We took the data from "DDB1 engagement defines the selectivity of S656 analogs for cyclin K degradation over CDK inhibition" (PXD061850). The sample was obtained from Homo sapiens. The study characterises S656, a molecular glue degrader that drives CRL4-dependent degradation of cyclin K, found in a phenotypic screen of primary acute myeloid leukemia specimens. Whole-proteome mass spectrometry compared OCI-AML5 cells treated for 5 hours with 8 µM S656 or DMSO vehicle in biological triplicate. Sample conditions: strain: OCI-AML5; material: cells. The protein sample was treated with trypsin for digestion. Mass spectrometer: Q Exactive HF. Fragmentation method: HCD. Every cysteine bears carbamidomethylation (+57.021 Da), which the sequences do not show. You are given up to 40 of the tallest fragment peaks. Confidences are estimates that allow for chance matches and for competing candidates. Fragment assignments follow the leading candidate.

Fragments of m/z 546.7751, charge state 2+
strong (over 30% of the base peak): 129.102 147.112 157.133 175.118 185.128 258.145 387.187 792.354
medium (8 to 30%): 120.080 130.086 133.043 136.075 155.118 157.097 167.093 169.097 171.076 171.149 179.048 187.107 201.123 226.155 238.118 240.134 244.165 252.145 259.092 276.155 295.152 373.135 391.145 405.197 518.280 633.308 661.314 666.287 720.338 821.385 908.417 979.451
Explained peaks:
a2: 157.133
y1-H2O: 129.102
y1: 147.112
b2: 185.128
y3-H2O: 387.187
y2-H2O: 258.145
y8: 908.417
STSD internal: 391.145
y2: 276.155
y1-NH3: 130.086
y4: 518.280
y6: 720.338
y3: 405.197
y5: 633.308
y7: 821.385
y9: 979.451
a3: 244.165
EE internal: 259.092
Peptide: LASTSDIEEK
Match confidence: near certain
Lower-ranked matches: none
PTMs: none
Elemental formula: C45H77N11O20
Error: +0.9 ppm
Observed mass: 1091.536 Da